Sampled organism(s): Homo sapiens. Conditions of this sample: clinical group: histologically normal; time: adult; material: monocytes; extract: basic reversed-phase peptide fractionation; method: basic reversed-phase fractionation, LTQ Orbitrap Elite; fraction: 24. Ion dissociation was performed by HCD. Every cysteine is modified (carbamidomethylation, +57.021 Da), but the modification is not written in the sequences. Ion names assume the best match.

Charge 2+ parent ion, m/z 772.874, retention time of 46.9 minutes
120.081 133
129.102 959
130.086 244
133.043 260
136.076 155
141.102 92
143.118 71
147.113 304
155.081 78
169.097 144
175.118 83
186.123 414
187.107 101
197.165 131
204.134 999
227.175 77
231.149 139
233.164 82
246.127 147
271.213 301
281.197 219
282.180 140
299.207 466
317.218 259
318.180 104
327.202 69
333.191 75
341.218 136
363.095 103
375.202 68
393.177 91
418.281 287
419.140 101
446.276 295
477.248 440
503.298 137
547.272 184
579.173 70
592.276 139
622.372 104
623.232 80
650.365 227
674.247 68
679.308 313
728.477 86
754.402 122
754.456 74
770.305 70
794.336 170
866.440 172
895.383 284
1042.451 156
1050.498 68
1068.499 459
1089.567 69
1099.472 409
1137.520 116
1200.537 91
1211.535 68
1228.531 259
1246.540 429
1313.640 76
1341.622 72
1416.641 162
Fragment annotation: 147.113 y1 +K | 204.134 y2 +G | 317.218 y3 +I | 477.248 y4 +C | 592.276 y5 +D | 679.308 y6 +S | 794.336 y7 +D | 895.383 y8 +T | 1042.451 y9 +F | 1099.472 y10 +G | 1246.540 y11 +F | 1416.641 y13 +GI | 186.123 b2 +KG | 299.207 b3 +I | 446.276 b4 +F | 503.298 b5 +G | 650.365 b6 +F | 866.440 b8 +TD | 1068.499 b10 +SD | 1228.531 b11 +C | 1341.622 b12 +I | 129.102 y1-H2O | 130.086 y1-NH3 | 187.107 y2-NH3 | 169.097 b2-NH3 | 281.197 b3-H2O | 282.180 b3-NH3 | 271.213 a3 | 418.281 a4 | 622.372 a6 | 1200.537 a11 | 318.180 internal-GIF | 363.095 internal-SDC | 375.202 internal-GIFG | 419.140 internal-TDSD | 120.081 immonium F | 133.043 immonium C(cam)
Peptide call: KGIFGFTDSDCIGK (very strong, 99%)
Modified residues: only the fixed ones; Explained intensity: 79%; Bonds covered: 13 of 13; Protein: Tryptophan--tRNA ligase, cytoplasmic (WARS1, P23381); Location: 264-277; Organism: Homo sapiens; Measured neutral mass: 1543.733 Da; Order not fixed by the main ion series: none